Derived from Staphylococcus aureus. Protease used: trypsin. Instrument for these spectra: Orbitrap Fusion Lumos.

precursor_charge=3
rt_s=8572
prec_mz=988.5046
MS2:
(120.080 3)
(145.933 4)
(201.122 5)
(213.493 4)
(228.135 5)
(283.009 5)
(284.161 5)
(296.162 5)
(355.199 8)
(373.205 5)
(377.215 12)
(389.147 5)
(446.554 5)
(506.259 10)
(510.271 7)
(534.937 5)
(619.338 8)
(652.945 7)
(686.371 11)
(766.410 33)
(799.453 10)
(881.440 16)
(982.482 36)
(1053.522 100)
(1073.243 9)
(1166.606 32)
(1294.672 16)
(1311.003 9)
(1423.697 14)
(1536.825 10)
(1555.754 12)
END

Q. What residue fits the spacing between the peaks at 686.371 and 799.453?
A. The peaks are 113.082 apart, matching leucine or isoleucine (L/I) with residue mass 113.084.

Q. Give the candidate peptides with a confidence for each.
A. VTTAIEAIVDDAPIMEQIATDFLETTR, confident

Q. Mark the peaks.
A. Imm-F 120.080 | b2 201.122 | b3-H2O 284.161 | b4-H2O 355.199 | b4 373.205 | y3 377.215 | internal MEQ 389.147 | y4 506.259 | y5 619.338 | b7 686.371 | y6 766.410 | b8 799.453 | y7 881.440 | y8 982.482 | y9 1053.522 | y10 1166.606 | y11 1294.672 | y12 1423.697

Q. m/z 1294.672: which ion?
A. m/z 1294.672 is assigned as y11, that is, the last 11 residues (QIATDFLETTR), charge 1+.

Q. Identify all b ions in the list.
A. b2, b4, b7 and b8.

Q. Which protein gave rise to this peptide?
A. Glutamine--fructose-6-phosphate aminotransferase [isomerizing] (glmS, P64227), residues 436 to 462.

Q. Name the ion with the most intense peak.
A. m/z: 1053.522 | Ion: y9 | Description: the last 9 residues (ATDFLETTR), charge 1+